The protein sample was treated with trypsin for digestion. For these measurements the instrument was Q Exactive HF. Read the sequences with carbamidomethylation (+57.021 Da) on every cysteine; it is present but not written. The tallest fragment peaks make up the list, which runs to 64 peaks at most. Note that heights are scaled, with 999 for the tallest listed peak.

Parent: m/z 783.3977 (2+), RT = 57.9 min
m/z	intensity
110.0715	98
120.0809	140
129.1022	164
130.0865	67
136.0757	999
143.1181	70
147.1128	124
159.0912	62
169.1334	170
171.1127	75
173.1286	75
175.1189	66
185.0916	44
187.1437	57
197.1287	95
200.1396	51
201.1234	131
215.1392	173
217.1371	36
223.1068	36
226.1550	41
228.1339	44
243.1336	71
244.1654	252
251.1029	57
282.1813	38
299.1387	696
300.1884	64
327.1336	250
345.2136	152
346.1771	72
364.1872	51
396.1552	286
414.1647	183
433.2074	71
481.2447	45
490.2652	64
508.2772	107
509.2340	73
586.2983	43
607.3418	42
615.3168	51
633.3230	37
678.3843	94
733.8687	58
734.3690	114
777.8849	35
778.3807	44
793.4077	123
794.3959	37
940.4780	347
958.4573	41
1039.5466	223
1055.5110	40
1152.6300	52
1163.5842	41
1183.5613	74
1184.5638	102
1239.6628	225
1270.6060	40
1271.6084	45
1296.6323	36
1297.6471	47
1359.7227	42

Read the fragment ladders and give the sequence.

The precursor ion (m/z 783.3977, charge 2+) has a neutral mass of 1564.781 Da.

The y ladder begins at 19.018 (water plus a proton) and is read from the C-terminus:
y1 147.1128: +128.0950 = K
y2 244.1654: +97.0526 = P
y3 345.2136: +101.0482 = T
y4 508.2772: +163.0636 = Y
y5 607.3418: +99.0646 = V
y6 678.3843: +71.0425 = A
y7 793.4077: +115.0234 = D
y8 940.4780: +147.0703 = F
y9 1039.5466: +99.0686 = V
y10 1152.6300: +113.0834 = L/I
y11 1239.6628: +87.0328 = S
Last y -> MH+ (whole peptide): 326.13 = maybe Y + Y

b series, read from the N-terminus, beginning at a proton (1.007):
b2 327.1336: +326.1263 = maybe Y + Y
b3 414.1647: +87.0311 = S

From these steps alone: [326.1263]SLVFDAVYTPK. L = Leu or Ile.

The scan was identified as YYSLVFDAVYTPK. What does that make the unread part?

YY weighs 326.127, for the gap of 326.1263.
Whole peptide: calculated 1564.781 Da, measured 1564.781.

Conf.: very high, 99%
Assigned peaks:
m/z 147.1128: y1
m/z 244.1654: y2
m/z 345.2136: y3
m/z 508.2772: y4
m/z 607.3418: y5
m/z 678.3843: y6
m/z 793.4077: y7
m/z 940.4780: y8
m/z 1039.5466: y9
m/z 1152.6300: y10
m/z 1239.6628: y11
m/z 327.1336: b2
m/z 414.1647: b3
m/z 129.1022: y1-H2O
m/z 130.0865: y1-NH3
m/z 226.1550: y2-H2O
m/z 490.2652: y4-H2O
m/z 396.1552: b3-H2O
m/z 509.2340: b4-H2O
m/z 299.1387: a2
m/z 143.1181: internal AV-CO
m/z 171.1127: internal AV
m/z 173.1286: internal SL-CO
m/z 201.1234: internal SL
m/z 223.1068: internal YS-CO
m/z 251.1029: internal YS
m/z 346.1771: internal YSL-H2O
m/z 364.1872: internal YSL
m/z 433.2074: internal VFDA
m/z 120.0809: imm(F)
m/z 136.0757: imm(Y)